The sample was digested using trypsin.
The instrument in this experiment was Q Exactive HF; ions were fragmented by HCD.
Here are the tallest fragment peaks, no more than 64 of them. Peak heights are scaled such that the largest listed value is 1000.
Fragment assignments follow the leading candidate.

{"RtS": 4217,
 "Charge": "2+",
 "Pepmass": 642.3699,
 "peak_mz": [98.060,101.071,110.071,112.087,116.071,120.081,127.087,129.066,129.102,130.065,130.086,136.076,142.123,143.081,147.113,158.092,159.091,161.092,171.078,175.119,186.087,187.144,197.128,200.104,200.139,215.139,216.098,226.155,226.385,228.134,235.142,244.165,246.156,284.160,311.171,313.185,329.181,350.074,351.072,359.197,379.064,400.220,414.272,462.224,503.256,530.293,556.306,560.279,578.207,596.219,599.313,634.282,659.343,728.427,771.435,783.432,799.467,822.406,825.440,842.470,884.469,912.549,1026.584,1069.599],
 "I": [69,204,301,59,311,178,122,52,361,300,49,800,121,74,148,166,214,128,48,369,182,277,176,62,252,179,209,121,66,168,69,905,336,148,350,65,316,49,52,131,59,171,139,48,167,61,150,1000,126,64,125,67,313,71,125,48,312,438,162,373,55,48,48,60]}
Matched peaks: 147.113 -> y1+ +K, 244.165 -> y2+ +P, 359.197 -> y3+ +D, 530.293 -> y4+ +K(carb), 771.435 -> y6+ +QL, 842.470 -> y7+ +A, 1069.599 -> y9+ +NL, 215.139 -> b2+ +IT, 329.181 -> b3+ +N, 129.102 -> y1-H2O+, 130.086 -> y1-NH3+, 226.155 -> y2-H2O+, 313.185 -> y5-H2O++, 825.440 -> y7-NH3+, 197.128 -> b2-H2O+, 311.171 -> b3-H2O+, 187.144 -> a2+, 400.220 -> int LK(carb)D, 101.071 -> Q immonium
Rank 1: ITNLAQLK(carb)DPK
Assignment confidence: strong
Formula: C56H98N16O18; Theoretical neutral mass: 1282.7245 Da; Bonds covered: 8 of 10; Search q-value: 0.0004; Precursor neutral mass: 1282.725 Da; Residues whose order the peaks leave open: I1-T2, Q6-L7